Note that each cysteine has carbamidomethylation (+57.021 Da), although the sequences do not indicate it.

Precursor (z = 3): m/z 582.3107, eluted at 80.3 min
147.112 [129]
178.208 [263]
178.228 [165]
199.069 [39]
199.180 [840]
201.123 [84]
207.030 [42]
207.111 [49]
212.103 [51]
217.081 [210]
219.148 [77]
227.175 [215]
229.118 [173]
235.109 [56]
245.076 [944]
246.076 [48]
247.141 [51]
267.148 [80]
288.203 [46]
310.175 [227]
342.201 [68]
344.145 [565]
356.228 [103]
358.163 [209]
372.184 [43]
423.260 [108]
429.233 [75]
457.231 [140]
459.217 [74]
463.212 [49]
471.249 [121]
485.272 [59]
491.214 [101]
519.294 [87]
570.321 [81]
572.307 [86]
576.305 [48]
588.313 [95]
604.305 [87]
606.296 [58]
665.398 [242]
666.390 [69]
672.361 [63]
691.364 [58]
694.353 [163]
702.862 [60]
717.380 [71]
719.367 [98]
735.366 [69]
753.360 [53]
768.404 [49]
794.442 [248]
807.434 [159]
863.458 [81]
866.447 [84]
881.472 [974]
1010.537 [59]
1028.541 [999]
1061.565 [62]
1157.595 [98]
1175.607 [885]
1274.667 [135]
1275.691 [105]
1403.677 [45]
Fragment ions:
147.112: y1
310.175: y2
423.260: y3
665.398: y4
794.442: y5
881.472: y6
1028.541: y7
1175.607: y8
588.313: y8²⁺
1274.667: y9
227.175: b2
342.201: b3
471.249: b4
717.380: b6
863.458: y6-H2O
1010.537: y7-H2O
1157.595: y8-H2O
199.180: a2
576.305: prec-H2O³⁺
199.069: internal-SE-H2O
201.123: internal-LD-CO
207.111: internal-FS-CO
217.081: internal-SE
229.118: internal-LD
235.109: internal-FS
245.076: internal-DE
344.145: internal-DEV
356.228: internal-K(gg)I
358.163: internal-LDE
372.184: internal-EK(gg)
457.231: internal-LDEV
459.217: internal-SEK(gg)
485.272: internal-EK(gg)I
491.214: internal-DEVF
519.294: internal-K(gg)IY
572.307: internal-SEK(gg)I
Best candidate: LLDEVFFSEK(gg)IYK (confidence 0.99)
Mods: a diglycine remnant of ubiquitin on K10
Mass error: +1.1 ppm
Bond coverage: 11 of 12
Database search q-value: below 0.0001
Source protein: Proteasome subunit alpha type-4 (PSMA4, P25789)
Protein positions: 55-67
Neutral mass: 1743.910 Da
Order not fixed by the main ion series: none

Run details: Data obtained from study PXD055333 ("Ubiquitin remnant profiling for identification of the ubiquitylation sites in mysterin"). Taxon: Homo sapiens. Experimental condition: strain: HEK293T; material: cells; genotype: mysterin wild type overexpression; extract: K-ε-GG ubiquitin remnant peptide enrichment. The digesting enzyme was trypsin. The instrument was Orbitrap Fusion Lumos, and the fragmentation method was HCD.